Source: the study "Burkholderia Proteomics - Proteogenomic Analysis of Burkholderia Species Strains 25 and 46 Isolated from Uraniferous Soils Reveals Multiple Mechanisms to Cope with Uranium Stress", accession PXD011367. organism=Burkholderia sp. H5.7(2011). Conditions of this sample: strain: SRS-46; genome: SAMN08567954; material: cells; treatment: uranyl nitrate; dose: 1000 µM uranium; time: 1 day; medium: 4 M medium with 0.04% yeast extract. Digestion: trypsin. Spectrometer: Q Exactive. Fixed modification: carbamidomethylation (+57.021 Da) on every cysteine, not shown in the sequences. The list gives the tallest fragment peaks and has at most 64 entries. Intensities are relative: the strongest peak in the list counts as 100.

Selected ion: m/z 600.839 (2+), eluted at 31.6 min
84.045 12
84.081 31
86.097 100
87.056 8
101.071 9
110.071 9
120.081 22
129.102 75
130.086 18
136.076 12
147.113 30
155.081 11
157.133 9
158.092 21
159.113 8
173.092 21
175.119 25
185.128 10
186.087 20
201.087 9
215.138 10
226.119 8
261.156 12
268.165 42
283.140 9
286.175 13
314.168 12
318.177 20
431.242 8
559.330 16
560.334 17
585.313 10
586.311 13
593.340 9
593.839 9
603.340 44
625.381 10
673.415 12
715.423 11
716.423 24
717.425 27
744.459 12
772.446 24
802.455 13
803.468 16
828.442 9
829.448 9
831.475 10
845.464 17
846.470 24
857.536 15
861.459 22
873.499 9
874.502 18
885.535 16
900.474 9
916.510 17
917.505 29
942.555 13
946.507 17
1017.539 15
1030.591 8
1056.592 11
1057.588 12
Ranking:
1. ATLAELGQAK[Carbamyl]R 35%
Precursor neutral mass: 1199.663 Da
Peak annotations: Imm-E-18 at 84.045; Imm-L/I at 86.097; Imm-Q at 101.071; b2-18 at 155.081; y1-17 at 158.092; b2 at 173.092; y1 at 175.119; b3-18 at 268.165; b3 at 286.175; int LAE at 314.168; y5-17 at 585.313; y6 at 715.423